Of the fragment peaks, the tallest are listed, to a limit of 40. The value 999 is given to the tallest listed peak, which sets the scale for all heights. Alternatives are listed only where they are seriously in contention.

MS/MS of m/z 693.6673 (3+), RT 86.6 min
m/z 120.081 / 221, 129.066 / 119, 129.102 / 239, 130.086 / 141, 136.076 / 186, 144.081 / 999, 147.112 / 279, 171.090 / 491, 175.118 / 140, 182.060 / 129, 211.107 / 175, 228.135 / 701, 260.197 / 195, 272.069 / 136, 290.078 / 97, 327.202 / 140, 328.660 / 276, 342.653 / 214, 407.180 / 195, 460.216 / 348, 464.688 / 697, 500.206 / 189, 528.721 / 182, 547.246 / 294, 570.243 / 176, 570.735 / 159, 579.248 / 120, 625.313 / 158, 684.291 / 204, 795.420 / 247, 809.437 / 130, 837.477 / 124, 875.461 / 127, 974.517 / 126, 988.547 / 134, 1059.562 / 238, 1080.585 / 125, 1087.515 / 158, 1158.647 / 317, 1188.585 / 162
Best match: RTSDSHEDAGTLDFSSLLK (prob. 0.99)
Modifications: none
Precursor mass error: -5.6 ppm
Intensity explained: 46%
Bond coverage: 11 of 18
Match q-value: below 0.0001
Measured neutral mass: 2077.980 Da
Order not shown by the fragments: R1-D4, D13-L17
Marked peaks:
imm. F 120.081
internal AG 129.066
y1-H2O 129.102
y1-NH3 130.086
y1 147.112
y2 260.197
b6++ 342.653
b7++ 407.180
b4 460.216
b8++ 464.688
b9++ 500.206
b10++ 528.721
b5 547.246
b11-H2O++ 570.243
b11-NH3++ 570.735
b11++ 579.248
y12-NH3++ 625.313
b13-H2O++ 684.291
y7 809.437
y10 1080.585

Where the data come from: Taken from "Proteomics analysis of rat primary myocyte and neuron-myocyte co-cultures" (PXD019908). Derived from Rattus norvegicus. The proteins were cleaved with trypsin. These spectra were measured on Q Exactive.